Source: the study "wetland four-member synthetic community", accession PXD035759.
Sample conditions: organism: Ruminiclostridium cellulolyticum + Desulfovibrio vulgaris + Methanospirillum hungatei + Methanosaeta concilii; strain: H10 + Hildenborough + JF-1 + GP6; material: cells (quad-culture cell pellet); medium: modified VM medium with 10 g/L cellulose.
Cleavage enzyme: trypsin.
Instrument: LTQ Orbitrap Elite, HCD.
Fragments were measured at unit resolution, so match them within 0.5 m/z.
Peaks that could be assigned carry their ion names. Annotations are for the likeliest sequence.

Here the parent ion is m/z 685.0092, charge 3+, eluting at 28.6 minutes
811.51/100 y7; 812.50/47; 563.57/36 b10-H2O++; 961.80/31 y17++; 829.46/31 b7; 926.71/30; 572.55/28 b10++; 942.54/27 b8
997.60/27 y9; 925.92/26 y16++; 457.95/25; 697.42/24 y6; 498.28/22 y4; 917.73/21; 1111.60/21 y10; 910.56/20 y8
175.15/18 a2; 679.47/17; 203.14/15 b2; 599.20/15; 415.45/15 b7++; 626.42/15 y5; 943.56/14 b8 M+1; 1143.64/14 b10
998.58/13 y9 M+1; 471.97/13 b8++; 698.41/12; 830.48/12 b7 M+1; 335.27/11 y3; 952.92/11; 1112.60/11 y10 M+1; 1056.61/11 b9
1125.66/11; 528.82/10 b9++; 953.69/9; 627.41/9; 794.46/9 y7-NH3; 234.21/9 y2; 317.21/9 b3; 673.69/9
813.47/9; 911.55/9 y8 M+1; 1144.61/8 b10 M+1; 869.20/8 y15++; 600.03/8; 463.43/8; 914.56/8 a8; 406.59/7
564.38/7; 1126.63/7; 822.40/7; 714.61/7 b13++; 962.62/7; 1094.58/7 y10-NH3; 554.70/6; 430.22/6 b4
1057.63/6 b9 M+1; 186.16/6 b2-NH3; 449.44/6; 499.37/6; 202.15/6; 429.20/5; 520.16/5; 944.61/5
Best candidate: MANLRENINSVNAQYTSK
Certainty: high
Modified residues: none; Chemical formula: C85H141N27O30S; Monoisotopic mass: 2052.0058 Da; Cleavages seen: 14 of 17; From protein: Phage shock protein A, PspA (Ccel_0025, B8I3T6); Position in protein: 147-164; Residues the ladder does not order: R5-N7, S17-K18